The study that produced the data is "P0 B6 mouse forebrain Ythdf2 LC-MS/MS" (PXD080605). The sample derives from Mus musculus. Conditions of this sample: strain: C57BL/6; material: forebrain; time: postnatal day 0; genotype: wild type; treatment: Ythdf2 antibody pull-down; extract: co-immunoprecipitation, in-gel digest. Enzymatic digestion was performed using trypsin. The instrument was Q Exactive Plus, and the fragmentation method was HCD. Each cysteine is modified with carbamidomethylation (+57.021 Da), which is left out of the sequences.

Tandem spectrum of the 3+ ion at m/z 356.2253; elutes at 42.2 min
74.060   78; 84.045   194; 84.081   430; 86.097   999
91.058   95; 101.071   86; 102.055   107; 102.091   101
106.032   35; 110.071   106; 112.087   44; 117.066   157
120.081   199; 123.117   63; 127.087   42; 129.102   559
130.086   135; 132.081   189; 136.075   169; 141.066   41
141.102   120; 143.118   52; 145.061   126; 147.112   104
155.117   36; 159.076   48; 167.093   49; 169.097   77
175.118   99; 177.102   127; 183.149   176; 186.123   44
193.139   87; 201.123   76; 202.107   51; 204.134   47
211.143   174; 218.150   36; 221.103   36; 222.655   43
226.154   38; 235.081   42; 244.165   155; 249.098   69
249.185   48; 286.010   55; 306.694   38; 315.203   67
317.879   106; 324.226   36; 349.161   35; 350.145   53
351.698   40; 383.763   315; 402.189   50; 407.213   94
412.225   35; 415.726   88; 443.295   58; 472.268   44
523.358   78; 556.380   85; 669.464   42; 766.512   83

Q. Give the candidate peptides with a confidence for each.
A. SGGVPLIKAPK
Match confidence: 0.99
Other possibilities: n/a

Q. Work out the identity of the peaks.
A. y1²⁺ 74.060, K-NH3 immonium 84.081, L/I immonium 86.097, a2 117.066, y1-H2O 129.102, y1-NH3 130.086, b2 145.061, y1 147.112, y2-H2O 226.154, y2 244.165, y3 315.203, int. PLI 324.226, y7²⁺ 383.763, y4 443.295, int. PLIKA 523.358, y5 556.380, y6 669.464, y7 766.512

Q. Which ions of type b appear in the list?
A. b2.

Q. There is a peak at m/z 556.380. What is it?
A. Peak at m/z 556.380, assigned y5: the last 5 residues (IKAPK), charge 1+.

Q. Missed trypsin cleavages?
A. Missed after K8; count 1.